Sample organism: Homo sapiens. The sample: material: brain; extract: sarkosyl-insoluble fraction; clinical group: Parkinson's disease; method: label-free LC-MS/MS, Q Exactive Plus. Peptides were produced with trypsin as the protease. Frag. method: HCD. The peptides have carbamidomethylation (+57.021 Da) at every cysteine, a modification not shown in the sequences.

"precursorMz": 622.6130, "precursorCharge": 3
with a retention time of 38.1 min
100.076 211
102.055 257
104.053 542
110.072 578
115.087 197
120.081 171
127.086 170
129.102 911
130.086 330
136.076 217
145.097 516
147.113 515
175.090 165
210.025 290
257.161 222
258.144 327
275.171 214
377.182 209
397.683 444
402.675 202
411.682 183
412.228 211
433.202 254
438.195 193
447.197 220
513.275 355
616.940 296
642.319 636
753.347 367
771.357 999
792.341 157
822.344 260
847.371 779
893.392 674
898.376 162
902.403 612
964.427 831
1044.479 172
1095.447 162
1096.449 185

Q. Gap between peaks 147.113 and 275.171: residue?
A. The interval measures 128.058 and matches glutamine (Q), residue mass 128.059.

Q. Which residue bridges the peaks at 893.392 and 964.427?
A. The separation is 71.035, consistent with alanine (A) at residue mass 71.037.

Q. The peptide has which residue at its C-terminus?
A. Lysine, written K.

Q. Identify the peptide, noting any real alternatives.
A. ATCERGFAAMEETHQK - confident

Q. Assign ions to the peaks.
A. y6 (771.36), y1-H2O (129.10), b9 (964.43), y14^2+ (847.37), b8 (893.39), y5 (642.32), y7 (902.40), imm. H (110.07), imm. M (104.05), a2 (145.10), y1 (147.11), y6-H2O (753.35), y4 (513.28), y1-NH3 (130.09), y2-NH3 (258.14), parent-NH3^3+ (616.94), b7 (822.34), imm. E (102.06), y2-H2O (257.16), b8^2+ (447.20), y2 (275.17), y3 (412.23), y6-H2O^2+ (377.18), b7-H2O^2+ (402.68), b8-H2O^2+ (438.20), b7^2+ (411.68), y9 (1044.48), imm. F (120.08)